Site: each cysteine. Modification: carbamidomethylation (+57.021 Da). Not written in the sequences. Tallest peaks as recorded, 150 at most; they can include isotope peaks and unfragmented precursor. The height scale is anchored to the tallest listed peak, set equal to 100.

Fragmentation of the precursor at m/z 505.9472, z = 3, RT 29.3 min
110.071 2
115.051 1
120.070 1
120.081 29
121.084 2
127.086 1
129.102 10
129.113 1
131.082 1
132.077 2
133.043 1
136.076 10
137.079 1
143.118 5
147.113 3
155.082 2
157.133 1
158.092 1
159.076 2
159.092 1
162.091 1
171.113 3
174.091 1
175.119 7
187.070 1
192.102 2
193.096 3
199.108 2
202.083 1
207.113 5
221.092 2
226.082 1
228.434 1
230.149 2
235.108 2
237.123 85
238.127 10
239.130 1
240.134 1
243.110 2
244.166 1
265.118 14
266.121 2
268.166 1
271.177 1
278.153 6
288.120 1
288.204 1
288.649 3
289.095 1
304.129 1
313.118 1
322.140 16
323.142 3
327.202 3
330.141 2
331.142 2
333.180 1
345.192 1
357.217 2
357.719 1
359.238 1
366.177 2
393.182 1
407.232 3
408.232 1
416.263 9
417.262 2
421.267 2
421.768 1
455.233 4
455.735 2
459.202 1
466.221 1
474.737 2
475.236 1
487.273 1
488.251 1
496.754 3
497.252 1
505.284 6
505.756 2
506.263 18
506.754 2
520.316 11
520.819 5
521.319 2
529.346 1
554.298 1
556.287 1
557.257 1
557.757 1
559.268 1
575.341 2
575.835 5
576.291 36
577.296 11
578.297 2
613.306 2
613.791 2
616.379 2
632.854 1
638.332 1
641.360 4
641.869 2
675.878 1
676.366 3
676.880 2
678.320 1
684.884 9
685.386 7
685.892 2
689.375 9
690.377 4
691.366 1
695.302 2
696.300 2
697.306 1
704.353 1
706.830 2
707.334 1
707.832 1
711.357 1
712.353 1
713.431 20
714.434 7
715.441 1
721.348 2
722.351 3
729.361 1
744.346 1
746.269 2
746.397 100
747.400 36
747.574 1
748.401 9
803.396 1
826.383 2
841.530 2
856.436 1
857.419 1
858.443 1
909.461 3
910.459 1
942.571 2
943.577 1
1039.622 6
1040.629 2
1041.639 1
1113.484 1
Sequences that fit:
  FSNQPTKPSLQLR: almost certain
Elemental formula: C67H110N20O20; Calculated monoisotopic mass: 1514.8205 Da; Mass error: -0.5 ppm; Cleavages seen: 11 of 12; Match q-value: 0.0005; Peptide ends: one end was not made by the enzyme
Ions assigned:
120.08 Imm-F
121.08 Imm-F+i
129.11 Imm-R
158.09 y1-NH3
175.12 y1
207.11 a2
235.11 b2
271.18 y2-NH3
288.20 y2
327.20 internal PTK
330.14 internal SNQ
331.14 b3-H2O
357.22 y6^2
357.72 y6^2+i
416.26 y3
417.26 y3+i
421.27 y7^2
421.77 y7^2+i
459.20 b4-H2O
520.32 y9^2
520.82 y9^2+i
521.32 y9^2+2i
529.35 y4
575.34 y10-H2O^2
575.84 y10-NH3^2
616.38 y5
632.85 y11-NH3^2
641.36 y11^2
675.88 y12-H2O^2
676.37 y12-NH3^2
684.88 y12^2
685.39 y12^2+i
685.89 y12^2+2i
713.43 y6
714.43 y6+i
715.44 y6+2i
803.40 b7
841.53 y7
942.57 y8
943.58 y8+i
1039.62 y9
1040.63 y9+i
1041.64 y9+2i

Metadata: The sample under study is from Rattus norvegicus. The study profiles the proteins in two decellularized rat-derived scaffolds to judge their capacity to induce vascular regeneration as vascular grafts. It compares a decellularized polycaprolactone fiber skeleton reinforced biotube with decellularized thoracic artery using label-free proteomics. Recorded for this sample: material: decellularized polycaprolactone fiber reinforced biotube. For digestion, trypsin was used. Fragmentation was carried out by HCD, with Orbitrap Fusion as the instrument.